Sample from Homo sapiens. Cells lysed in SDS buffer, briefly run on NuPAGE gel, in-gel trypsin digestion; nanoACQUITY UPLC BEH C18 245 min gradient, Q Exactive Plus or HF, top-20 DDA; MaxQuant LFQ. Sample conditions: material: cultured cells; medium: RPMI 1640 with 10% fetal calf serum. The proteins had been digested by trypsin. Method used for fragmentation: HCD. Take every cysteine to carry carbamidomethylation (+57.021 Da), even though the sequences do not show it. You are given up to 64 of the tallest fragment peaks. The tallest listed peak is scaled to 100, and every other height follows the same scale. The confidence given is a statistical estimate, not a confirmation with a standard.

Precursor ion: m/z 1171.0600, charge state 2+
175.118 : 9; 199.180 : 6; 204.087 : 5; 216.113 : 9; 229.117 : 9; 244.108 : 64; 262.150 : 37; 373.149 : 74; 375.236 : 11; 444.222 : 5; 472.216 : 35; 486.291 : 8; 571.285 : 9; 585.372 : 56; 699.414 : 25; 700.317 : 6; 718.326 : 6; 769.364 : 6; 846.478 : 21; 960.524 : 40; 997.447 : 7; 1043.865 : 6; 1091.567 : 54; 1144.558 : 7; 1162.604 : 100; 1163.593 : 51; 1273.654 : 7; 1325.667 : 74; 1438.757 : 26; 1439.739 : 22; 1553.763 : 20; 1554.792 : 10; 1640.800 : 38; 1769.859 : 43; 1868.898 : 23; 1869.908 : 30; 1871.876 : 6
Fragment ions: 175.12 [y1], 262.15 [y2], 375.24 [y3], 585.37 [y5], 699.41 [y6], 846.48 [y7], 960.52 [y8], 1091.57 [y9], 1162.60 [y10], 1325.67 [y11], 1438.76 [y12], 1553.76 [y13], 1640.80 [y14], 1769.86 [y15], 1868.90 [y16], 244.11 [b2], 373.15 [b3], 472.22 [b4], 571.29 [b5], 700.32 [b6], 769.36 [b7-18], 997.45 [b9-18], 216.11 [a2], 444.22 [a4], 229.12 [internal EV], 1869.91 [y16+i]
Likeliest peptide: GWEVVESDLYAMNFNPIISR selected as M+1, probability 90%
Modifications: none
Elemental formula: C106H158N26O32S
Calculated monoisotopic mass: 2339.1256 Da
Explained intensity: 86%
Bond coverage: 17 of 19
Species: Homo sapiens
Neutral mass: 2340.105 Da (M+1 peak)